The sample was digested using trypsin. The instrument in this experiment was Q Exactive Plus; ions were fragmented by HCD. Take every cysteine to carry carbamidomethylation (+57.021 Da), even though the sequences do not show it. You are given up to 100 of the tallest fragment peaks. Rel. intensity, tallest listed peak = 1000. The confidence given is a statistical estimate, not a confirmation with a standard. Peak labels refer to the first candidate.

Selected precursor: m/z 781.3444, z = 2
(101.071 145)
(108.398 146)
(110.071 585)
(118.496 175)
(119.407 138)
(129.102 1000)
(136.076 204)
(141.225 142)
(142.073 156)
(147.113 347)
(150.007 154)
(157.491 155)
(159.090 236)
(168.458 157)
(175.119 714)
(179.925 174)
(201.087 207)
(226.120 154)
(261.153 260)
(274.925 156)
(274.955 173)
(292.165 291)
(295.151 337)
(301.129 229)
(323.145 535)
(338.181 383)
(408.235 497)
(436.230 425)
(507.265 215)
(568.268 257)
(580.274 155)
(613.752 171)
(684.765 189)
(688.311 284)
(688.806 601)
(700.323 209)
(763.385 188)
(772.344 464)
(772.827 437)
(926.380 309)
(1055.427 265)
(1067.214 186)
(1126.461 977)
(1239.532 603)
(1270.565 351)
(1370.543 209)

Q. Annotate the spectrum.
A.
- 175.119: y(1)
- 338.181: y(2)
- 568.268: y(4)
- 926.380: y(7)
- 1055.427: y(8)
- 1126.461: y(9)
- 1239.532: y(10)
- 688.806: y(11)^2+
- 323.145: b(4)
- 436.230: b(5)
- 507.265: b(6)
- 1370.543: b(13)-NH3
- 295.151: a(4)
- 408.235: a(5)
- 772.344: p-H2O^2+
- 772.827: p-NH3^2+
- 201.087: internal AE
- 110.071: H immonium
- 136.076: Y immonium

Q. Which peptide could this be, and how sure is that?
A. GGAHLAEENDTEYR
Estimated confidence: 99%

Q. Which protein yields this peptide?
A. PAS domain-containing protein (AXG93_3817s1120, A0A176W0H0), residues 585 to 598.

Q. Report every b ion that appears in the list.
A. b4, b5 and b6.

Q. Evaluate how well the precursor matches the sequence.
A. Using the theoretical m/z of 781.3475, one obtains an error of -4.0 ppm.